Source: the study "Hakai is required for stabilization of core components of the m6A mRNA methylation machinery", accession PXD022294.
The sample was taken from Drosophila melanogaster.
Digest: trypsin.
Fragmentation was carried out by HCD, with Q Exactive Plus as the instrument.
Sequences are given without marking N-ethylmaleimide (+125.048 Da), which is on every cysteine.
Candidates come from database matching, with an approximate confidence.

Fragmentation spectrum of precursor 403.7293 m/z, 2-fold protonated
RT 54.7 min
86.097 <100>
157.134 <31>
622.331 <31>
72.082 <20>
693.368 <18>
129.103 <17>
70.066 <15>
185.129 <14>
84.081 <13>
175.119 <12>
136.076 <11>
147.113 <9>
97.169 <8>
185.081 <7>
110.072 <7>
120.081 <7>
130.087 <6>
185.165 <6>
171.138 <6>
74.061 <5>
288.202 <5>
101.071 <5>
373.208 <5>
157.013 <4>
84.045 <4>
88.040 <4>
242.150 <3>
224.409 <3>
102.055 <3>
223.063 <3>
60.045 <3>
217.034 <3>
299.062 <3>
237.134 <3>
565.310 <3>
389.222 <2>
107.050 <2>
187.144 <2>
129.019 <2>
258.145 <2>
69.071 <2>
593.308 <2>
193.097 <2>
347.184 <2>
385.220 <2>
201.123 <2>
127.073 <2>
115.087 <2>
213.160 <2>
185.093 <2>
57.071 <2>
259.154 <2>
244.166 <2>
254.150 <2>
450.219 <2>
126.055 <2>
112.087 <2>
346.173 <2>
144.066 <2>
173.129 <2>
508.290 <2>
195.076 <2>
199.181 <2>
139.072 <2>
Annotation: 175.119 -> y1 +R, 565.310 -> y4 +YQV, 622.331 -> y5 +G, 693.368 -> y6 +A, 347.184 -> y6^2, 185.129 -> b2 +LA, 242.150 -> b3 +G, 385.220 -> y3-NH3, 157.134 -> a2, 72.082 -> Imm-V, 84.045 -> Imm-Q-NH3, 86.097 -> Imm-L/I, 101.071 -> Imm-Q, 112.087 -> Imm-R-NH3, 136.076 -> Imm-Y
Proposed sequence: LAGYQVR
Estimated probability: 75%
Neutral mass: 805.444 Da